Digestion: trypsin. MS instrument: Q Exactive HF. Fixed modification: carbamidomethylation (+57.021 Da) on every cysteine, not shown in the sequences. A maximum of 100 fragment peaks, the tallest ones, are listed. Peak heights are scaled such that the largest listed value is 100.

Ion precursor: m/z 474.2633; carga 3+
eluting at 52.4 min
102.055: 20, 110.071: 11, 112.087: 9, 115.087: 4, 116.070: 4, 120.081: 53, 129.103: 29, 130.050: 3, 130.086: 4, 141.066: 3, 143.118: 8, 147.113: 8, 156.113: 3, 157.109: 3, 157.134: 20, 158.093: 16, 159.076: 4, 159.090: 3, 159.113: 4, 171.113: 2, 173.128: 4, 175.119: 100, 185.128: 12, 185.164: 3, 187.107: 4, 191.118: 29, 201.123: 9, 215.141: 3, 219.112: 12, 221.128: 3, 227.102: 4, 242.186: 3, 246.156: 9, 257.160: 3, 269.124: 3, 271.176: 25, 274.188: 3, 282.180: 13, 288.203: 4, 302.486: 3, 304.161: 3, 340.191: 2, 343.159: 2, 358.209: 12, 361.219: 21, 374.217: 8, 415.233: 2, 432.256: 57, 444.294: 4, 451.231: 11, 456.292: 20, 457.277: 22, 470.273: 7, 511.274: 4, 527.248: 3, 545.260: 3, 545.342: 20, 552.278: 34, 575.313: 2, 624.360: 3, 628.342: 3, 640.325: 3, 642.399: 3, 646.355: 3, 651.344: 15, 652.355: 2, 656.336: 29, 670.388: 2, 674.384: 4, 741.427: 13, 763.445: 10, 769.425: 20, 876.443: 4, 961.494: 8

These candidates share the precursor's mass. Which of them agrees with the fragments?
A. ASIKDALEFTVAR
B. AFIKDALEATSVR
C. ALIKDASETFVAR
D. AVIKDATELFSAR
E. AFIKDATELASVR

The answer is E, AFIKDATELASVR.

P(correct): 99%
What each peak is: 102.055 is immonium E, 112.087 is immonium R-NH3, 120.081 is immonium F, 141.066 is int. AS-H2O, 157.109 is y1-H2O, 157.134 is int. LA-CO, 158.093 is y1-NH3, 159.076 is int. AS, 159.113 is int. SV-CO, 175.119 is y1, 185.128 is int. LA, 187.107 is int. SV, 191.118 is a2, 219.112 is b2, 242.186 is int. IK, 257.160 is y2-NH3, 274.188 is y2, 361.219 is y3, 415.233 is y4-NH3, 432.256 is y4, 545.342 is y5, 575.313 is b5, 628.342 is b6-H2O, 646.355 is b6, 674.384 is y6, 876.443 is b8, 961.494 is y9